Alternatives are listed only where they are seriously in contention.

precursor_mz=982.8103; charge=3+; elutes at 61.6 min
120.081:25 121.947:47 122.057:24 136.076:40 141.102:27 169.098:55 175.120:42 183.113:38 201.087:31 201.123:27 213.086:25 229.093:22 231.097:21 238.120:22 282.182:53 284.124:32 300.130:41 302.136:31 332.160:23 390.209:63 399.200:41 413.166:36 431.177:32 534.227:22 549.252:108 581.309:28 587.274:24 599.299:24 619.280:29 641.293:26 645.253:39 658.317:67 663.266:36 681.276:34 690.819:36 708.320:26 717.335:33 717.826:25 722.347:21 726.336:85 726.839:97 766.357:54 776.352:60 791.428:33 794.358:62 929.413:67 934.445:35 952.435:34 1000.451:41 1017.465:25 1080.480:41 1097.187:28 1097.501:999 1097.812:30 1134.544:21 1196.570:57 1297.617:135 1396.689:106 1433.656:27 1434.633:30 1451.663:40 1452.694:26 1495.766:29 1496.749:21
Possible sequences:
1. ETAESYLGSTVKNAVVTVPAYFNDSQR, probability 0.90
Chemical formula: C129H200N34O45
Monoisotopic mass: 2945.4407 Da
Precursor error: -10.7 ppm
Intensity explained: 68%
Bond coverage: 16 of 26
Precursor neutral mass: 2945.409 Da
Order not fixed by the main ion series: E1-T2, S5-Y6, G8-A14, N23-D24, S25-Q26
Interpreted peaks: 1097.501 is y9 | 1297.617 is y11 | 549.252 is y9^2 | 1396.689 is y12 | 929.413 is y7 | 390.209 is y3 | 794.358 is b7 | 776.352 is b7-H2O | 1196.570 is y10 | 169.098 is PA internal | 766.357 is y6 | 175.120 is y1 | 1000.451 is y8 | 1080.480 is y9-NH3 | 136.076 is imm(Y) | 183.113 is TV-H2O internal | 413.166 is b4-H2O | 663.266 is b6-H2O | 681.276 is b6 | 284.124 is b3-H2O | 431.177 is b4 | 302.136 is b3 | 201.087 is AE internal | 619.280 is y5 | 1495.766 is y13 | 201.123 is TV internal | 141.102 is PA-CO internal | 120.081 is imm(F) | 213.086 is b2-H2O | 332.160 is PAY internal | 231.097 is b2

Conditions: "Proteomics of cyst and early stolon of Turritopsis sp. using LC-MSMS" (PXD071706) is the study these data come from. The digest was prepared with trypsin. Spectra from LTQ Orbitrap, fragmentation method HCD.